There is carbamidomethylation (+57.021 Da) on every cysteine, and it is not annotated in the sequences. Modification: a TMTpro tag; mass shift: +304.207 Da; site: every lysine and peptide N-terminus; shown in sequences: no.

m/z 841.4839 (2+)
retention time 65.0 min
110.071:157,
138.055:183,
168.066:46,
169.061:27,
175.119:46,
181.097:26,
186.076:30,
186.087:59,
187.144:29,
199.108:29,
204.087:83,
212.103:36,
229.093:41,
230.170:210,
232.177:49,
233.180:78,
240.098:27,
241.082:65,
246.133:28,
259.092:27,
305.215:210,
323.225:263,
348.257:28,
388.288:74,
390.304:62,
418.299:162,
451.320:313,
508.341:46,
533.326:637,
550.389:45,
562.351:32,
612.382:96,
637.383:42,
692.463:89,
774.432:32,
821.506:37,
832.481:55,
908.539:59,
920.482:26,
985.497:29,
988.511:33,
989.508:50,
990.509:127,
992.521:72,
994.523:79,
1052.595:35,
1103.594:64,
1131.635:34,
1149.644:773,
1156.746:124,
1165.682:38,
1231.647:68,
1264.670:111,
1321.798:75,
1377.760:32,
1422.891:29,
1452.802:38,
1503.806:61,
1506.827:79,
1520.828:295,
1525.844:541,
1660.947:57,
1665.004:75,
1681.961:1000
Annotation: {"1681.961": "prec", "1149.644": "y8", "533.326": "b2", "451.320": "y1", "305.215": "whole tag", "418.299": "b1", "990.509": "b7", "1264.670": "y9", "692.463": "y3", "1231.647": "b9", "1103.594": "b8", "390.304": "a1", "908.539": "y5", "832.481": "prec-H2O(2+)", "821.506": "y4", "1052.595": "y7", "1131.635": "y8-H2O", "562.351": "y2-NH3", "774.432": "b5"}
ID: LDPGSSELQK - secure
Mods: only the fixed ones | Elemental formula: C61[13C]14H126N14[15N]4O24 | Calculated mass: 1680.9543 Da | Backbone bonds with an ion: 8 of 9 | Protein: Fatty acid synthase (Fasn, P12785) | Position in protein: 1479-1488 | Organism: Rattus norvegicus | Order taken from the database: G4-S5

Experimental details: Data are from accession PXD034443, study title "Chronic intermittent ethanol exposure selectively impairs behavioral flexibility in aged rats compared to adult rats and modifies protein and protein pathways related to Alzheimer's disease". The sample was prepared from Rattus norvegicus. Digestion enzyme: trypsin. Which instrument? Q Exactive HF.